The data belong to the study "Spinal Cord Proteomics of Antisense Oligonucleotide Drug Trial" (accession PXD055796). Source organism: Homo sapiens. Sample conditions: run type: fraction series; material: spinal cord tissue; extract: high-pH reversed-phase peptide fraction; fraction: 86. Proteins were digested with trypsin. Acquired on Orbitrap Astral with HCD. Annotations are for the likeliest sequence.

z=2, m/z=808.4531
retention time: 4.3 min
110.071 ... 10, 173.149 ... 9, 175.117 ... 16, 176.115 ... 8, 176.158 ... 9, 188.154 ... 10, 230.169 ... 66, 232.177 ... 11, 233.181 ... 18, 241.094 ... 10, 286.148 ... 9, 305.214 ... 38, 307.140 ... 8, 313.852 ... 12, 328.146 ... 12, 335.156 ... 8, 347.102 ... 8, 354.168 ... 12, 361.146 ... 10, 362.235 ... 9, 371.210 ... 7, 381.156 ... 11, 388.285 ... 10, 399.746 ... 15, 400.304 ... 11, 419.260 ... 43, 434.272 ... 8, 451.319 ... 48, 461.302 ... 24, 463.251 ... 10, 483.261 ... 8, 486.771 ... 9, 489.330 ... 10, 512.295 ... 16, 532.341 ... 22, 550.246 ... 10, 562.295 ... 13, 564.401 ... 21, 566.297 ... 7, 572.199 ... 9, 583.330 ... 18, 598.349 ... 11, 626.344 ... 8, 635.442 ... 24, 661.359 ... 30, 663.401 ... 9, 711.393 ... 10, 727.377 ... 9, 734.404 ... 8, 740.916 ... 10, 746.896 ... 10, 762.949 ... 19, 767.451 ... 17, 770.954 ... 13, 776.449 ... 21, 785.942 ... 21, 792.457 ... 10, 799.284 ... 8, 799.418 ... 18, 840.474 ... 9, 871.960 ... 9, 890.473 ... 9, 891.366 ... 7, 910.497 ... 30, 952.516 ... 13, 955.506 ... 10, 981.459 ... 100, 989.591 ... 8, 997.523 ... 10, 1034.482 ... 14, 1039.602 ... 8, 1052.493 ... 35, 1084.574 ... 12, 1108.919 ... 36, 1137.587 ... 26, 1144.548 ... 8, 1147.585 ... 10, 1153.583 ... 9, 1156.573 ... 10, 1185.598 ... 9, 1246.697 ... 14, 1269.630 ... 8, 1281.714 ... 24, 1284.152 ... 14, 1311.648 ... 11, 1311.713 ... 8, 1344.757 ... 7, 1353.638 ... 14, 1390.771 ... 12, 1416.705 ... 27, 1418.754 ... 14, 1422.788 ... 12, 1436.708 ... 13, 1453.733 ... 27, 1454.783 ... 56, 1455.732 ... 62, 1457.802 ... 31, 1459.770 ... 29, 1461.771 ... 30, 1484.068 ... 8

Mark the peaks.
  451.319 y1 +K[TMTpro]
  564.401 y2 +L
  635.442 y3 +A
  910.497 y5 +C[Carbamidomethyl]D
  997.523 y6 +S
  1084.574 y7 +S
  419.260 b1 +[TMTpro]-N
  532.341 b2 +L
  981.459 b6
  1052.493 b7 +A
  1034.482 b7-H2O
  1147.585 b8-H2O
  347.102 C[Carbamidomethyl]DA internal
  305.214 tag ion

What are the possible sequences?
[TMTpro]-NLSSC[Carbamidomethyl]DALK[TMTpro] 0.99

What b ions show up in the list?
b1, b2, b6 and b7.

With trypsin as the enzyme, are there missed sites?
Zero.

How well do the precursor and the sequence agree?
Calculated m/z 808.4521 implies an error of +1.2 ppm.

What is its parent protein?
Catenin delta-2 (CTNND2, Q9UQB3), residues 663 to 671.